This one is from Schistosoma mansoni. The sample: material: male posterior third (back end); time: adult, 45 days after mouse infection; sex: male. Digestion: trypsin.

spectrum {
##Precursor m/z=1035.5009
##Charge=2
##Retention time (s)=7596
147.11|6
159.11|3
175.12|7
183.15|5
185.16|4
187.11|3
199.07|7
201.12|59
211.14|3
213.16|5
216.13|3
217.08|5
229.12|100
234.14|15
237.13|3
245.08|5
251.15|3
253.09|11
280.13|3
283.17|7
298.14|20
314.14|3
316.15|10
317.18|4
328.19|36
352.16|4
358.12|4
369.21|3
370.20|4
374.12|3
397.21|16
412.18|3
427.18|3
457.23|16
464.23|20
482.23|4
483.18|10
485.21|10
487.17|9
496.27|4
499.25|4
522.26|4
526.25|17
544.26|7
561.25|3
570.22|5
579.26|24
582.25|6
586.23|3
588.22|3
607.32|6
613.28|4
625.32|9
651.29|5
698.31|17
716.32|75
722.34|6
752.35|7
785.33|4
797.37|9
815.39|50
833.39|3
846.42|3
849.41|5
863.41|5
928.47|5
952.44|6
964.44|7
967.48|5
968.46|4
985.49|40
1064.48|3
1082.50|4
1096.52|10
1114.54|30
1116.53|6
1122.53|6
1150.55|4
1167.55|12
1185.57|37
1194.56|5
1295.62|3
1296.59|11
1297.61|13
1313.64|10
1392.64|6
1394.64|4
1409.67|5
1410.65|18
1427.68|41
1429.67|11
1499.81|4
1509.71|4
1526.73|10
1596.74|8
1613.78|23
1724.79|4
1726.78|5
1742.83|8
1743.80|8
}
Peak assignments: 147.11 (y1 +K); 234.14 (y2 +S); 464.23 (y4 +TE); 579.26 (y5 +D); 716.32 (y6 +H); 815.39 (y7 +V); 928.47 (y8 +I); 985.49 (y9 +G); 1114.54 (y10 +E); 1185.57 (y11 +A); 1313.64 (y12 +Q); 1427.68 (y13 +N); 1526.73 (y14 +V); 1613.78 (y15 +S); 1742.83 (y16 +E); 229.12 (b2 +DL); 328.19 (b3 +V); 457.23 (b4 +E); 544.26 (b5 +S); 216.13 (y2-H2O); 561.25 (y5-H2O); 698.31 (y6-H2O); 967.48 (y9-H2O); 968.46 (y9-NH3); 1096.52 (y10-H2O); 1167.55 (y11-H2O); 1295.62 (y12-H2O); 1409.67 (y13-H2O); 1410.65 (y13-NH3); 1509.71 (y14-NH3); 1596.74 (y15-NH3); 1724.79 (y16-H2O); 526.25 (b5-H2O); 625.32 (b6-H2O); 201.12 (a2); 159.11 (SV-CO internal); 185.16 (LV-CO internal); 187.11 (SV internal); 199.07 (ES-H2O internal); 213.16 (LV internal); 217.08 (ES internal); 237.13 (VH internal); 253.09 (HD internal); 298.14 (VES-H2O internal); 314.14 (NQA internal); 316.15 (VES internal); 352.16 (VHD internal); 483.18 (HDTE internal)
Rank 1: DLVESVNQAEGIVHDTESK
P(correct): 99%
Molecular formula: C86H140N24O35; Monoisotopic mass: 2068.9913 Da; Bond coverage: 16 of 18; Residues whose order the peaks leave open: D1-L2, T16-E17